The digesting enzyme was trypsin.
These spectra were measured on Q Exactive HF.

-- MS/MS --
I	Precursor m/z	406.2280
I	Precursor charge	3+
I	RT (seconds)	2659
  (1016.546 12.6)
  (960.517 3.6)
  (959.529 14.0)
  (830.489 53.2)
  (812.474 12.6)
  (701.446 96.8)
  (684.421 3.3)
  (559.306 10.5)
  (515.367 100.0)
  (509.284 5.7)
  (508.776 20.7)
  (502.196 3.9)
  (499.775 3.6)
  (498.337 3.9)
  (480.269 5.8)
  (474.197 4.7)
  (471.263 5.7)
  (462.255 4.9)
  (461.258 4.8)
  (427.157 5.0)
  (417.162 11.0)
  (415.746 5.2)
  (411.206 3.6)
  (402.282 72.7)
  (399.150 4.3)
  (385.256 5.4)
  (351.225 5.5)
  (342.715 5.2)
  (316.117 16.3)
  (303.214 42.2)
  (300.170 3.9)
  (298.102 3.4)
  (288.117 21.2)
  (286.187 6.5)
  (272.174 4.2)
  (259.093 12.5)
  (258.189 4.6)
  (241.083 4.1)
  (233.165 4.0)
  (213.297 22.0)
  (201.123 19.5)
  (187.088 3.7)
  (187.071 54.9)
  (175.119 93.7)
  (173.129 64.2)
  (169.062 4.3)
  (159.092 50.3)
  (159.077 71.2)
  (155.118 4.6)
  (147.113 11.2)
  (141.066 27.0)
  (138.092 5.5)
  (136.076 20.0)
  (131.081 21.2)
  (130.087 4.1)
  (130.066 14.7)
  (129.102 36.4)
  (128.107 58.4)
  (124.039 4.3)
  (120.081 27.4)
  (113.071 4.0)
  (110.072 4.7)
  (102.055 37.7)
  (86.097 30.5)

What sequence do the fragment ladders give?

A neutral mass of 1215.662 Da follows from the precursor at m/z 406.2280 with charge 3+.

y series, read from the C-terminus, starting from water plus a proton (19.018):
y1 175.119: +156.101 = R
y2 303.214: +128.095 = K
y3 402.282: +99.068 = V
y4 515.367: +113.085 = L/I
y5 701.446: +186.079 = W
y6 830.489: +129.043 = E
y7 959.529: +129.040 = E
y8 1016.546: +57.017 = G
Delta (MH+ - last y): 200.12 = maybe L/I + S, or T + V; order not shown

What the steps support is [gap 200.12]GEEWLVKR; they leave the rest open. L stands for leucine or isoleucine, which have the same mass.

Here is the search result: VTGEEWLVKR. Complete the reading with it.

VT accounts for the 200.12 gap (calc. 200.116).
The peptide's calculated mass is 1215.661 Da.

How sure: near certain, 99%
Interpreted peaks: immonium L/I at 86.10; immonium E at 102.06; internal TG-CO at 131.08; internal TG-H2O at 141.07; internal TG at 159.08; immonium W at 159.09; internal GE-H2O at 169.06; a2+ at 173.13; y1+ at 175.12; internal GE at 187.07; b2+ at 201.12; internal EE-H2O at 241.08; y4++ at 258.19; internal EE at 259.09; internal WL-CO at 272.17; y2-NH3+ at 286.19; internal TGE at 288.12; internal WL at 300.17; y2+ at 303.21; y5-NH3++ at 342.72; y5++ at 351.23; y3-NH3+ at 385.26; y3+ at 402.28; y6++ at 415.75; internal TGEE at 417.16; y7-H2O++ at 471.26; y7++ at 480.27; y4-NH3+ at 498.34; y8-H2O++ at 499.78; internal GEEW at 502.20; y8++ at 508.78; y4+ at 515.37; y9++ at 559.31; y5-NH3+ at 684.42; y5+ at 701.45; y6-H2O+ at 812.47; y6+ at 830.49; y7+ at 959.53; y8+ at 1016.55